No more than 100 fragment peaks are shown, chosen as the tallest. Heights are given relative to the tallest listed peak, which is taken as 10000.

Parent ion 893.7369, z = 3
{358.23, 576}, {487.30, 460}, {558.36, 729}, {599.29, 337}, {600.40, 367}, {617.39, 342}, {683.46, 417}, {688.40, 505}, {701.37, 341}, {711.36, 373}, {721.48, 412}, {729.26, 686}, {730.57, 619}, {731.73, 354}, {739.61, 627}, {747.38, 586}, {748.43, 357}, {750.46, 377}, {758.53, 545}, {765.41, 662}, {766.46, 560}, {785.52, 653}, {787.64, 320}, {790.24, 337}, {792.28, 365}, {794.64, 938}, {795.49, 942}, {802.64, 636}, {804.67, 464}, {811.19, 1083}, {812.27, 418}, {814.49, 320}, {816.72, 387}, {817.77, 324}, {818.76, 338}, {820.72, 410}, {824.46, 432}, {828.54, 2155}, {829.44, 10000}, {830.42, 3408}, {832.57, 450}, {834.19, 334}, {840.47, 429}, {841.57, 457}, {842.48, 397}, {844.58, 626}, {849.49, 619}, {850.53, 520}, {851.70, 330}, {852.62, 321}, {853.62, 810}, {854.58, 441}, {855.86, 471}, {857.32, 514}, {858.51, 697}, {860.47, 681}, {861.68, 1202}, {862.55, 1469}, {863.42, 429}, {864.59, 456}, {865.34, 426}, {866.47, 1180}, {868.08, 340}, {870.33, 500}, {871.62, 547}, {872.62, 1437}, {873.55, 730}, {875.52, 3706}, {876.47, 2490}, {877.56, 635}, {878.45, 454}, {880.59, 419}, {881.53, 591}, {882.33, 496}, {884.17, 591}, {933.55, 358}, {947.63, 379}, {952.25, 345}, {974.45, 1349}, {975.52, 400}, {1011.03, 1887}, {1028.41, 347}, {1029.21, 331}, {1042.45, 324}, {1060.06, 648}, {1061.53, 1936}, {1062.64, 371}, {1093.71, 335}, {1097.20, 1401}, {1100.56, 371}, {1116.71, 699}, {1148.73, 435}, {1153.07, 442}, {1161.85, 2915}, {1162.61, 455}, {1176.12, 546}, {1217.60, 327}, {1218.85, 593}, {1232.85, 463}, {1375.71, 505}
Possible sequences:
1. EAGIAAESLGEM[Oxidation]AESSGVSEEAAENPK [fairly high, 90%]
Elemental formula: C108H175N29O48S
Monoisotopic mass: 2678.1865 Da
Matched intensity: 16%
Bond coverage: 8 of 26
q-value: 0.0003
Protein's organism: Homo sapiens
Neutral mass: 2678.189 Da
What each peak is: {"y(3)": 358.23, "y(4)": 487.30, "y(5)": 558.36, "b(8)": 729.26, "b(18)^2+": 853.62, "y(9)": 974.45, "y(9) iso1": 975.52, "b(11)": 1028.41, "b(22)^2+": 1061.53, "b(23)^2+": 1097.20, "b(24)^2+": 1161.85, "y(12)": 1217.60, "b(14)": 1375.71}

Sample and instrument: The sample is from Homo sapiens. Recorded for this sample: strain: HEK293T; material: cells; treatment: bait: MALAT1-targeting guide RNA; method: CARPID proximity labelling, LC-MS/MS. Proteolysis was carried out with trypsin. Low-resolution MS/MS; allow 0.5 m/z on fragment masses.